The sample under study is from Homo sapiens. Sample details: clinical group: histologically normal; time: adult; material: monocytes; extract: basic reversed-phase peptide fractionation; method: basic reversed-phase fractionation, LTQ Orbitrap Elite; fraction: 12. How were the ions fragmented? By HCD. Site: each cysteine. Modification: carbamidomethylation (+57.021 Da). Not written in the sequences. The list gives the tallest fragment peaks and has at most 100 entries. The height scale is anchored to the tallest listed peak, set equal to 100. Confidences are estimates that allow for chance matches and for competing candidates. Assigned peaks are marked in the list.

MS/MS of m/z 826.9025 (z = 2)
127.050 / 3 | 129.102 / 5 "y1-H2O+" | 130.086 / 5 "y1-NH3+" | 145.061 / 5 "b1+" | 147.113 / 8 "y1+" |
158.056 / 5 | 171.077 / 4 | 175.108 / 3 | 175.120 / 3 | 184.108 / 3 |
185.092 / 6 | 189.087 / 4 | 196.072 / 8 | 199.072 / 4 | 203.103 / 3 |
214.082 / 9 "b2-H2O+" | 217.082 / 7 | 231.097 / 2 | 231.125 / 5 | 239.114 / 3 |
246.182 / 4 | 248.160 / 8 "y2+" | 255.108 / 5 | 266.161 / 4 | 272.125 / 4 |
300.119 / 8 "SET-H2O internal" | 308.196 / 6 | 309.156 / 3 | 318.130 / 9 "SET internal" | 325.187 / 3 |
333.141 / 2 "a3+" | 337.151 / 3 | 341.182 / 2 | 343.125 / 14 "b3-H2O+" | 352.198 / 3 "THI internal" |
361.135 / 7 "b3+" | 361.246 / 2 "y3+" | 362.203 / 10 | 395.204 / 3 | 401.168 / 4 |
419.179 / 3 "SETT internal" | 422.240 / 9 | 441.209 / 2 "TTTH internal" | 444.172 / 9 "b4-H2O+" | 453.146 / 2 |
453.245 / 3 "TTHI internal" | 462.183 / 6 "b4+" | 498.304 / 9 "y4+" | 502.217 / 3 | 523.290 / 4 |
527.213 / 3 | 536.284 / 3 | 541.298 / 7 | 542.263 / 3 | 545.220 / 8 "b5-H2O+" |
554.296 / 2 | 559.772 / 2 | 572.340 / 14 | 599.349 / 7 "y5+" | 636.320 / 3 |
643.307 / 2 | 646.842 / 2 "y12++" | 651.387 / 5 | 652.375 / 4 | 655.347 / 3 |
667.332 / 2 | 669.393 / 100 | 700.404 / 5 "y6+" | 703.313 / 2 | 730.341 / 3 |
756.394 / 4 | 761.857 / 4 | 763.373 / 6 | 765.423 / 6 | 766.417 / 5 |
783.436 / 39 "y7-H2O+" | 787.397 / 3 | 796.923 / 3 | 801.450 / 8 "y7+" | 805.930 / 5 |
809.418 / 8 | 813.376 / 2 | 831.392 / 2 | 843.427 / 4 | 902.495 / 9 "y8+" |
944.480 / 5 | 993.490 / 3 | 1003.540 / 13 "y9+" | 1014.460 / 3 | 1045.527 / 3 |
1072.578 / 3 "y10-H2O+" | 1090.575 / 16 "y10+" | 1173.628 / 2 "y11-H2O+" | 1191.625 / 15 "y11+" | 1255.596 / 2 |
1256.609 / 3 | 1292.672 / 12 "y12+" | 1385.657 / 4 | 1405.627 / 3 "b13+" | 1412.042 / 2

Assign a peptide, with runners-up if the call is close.
[+43.0058]-TSETTSTTTTTHITK
Confidence: 99%

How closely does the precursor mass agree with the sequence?
Calculation gives m/z 826.9023, hence an error of +0.2 ppm.

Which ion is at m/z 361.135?
The signal at m/z 361.135 is annotated b3+: the first 3 residues (TSE), charge 1+.

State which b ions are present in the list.
b1, b3, b4 and b13.